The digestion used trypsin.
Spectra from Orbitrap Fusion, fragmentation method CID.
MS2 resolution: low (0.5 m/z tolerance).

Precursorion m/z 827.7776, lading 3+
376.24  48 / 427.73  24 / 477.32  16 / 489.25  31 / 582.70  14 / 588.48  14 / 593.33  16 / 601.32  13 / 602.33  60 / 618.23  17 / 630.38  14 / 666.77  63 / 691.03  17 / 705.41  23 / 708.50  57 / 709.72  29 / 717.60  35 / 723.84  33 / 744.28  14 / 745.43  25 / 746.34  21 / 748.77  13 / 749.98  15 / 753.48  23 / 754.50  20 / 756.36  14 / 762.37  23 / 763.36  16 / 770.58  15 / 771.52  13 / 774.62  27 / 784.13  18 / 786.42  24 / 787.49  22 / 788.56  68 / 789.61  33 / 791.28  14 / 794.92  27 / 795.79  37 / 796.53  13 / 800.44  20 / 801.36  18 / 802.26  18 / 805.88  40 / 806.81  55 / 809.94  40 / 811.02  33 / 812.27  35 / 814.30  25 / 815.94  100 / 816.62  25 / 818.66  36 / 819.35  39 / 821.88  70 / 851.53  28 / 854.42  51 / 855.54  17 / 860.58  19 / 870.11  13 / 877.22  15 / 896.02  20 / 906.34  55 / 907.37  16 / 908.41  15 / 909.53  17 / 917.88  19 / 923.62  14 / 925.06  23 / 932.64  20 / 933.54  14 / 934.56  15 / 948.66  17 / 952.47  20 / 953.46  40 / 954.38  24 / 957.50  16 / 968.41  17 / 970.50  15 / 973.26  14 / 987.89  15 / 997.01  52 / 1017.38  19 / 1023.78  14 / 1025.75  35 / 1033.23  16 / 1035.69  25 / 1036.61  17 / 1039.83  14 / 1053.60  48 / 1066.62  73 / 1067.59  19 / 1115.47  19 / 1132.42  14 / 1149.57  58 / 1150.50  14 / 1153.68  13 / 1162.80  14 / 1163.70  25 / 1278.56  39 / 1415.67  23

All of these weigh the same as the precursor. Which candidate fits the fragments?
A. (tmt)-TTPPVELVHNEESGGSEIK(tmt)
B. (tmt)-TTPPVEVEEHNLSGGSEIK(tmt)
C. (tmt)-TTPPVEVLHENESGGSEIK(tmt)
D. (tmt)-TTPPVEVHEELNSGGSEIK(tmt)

C ((tmt)-TTPPVEVLHENESGGSEIK(tmt)).

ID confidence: very strong
Fragment annotation:
y_1 +K(tmt)	376.24
y_2 +I	489.25
y_3 +E	618.23
y_4 +S	705.41
y_5 +G	762.37
y_6 +G	819.35
y_7 +S	906.34
y_9 +NE	1149.57
y_10 +E	1278.56
y_11 +H	1415.67
y_11++	708.50
y_13++ +VL	814.30
y_17++	1025.75
y_18+++ +T	717.60
b_6	854.42
b_7 +V	953.46
b_8 +L	1066.62
b_9++ +H	602.33
b_10++ +E	666.77
b_11++ +N	723.84
b_12++ +E	788.56
b_14++ +SG	860.58
b_16++ +GS	932.64
b_17++ +E	997.01
b_18++ +I	1053.60
y_3-NH3	601.32
b_14-H2O++	851.53
prec-H2O+++	821.88
b_6 iso1	855.54
y_7 iso1	907.37
b_7 iso1	954.38
b_8 iso1	1067.59
y_9 iso1	1150.50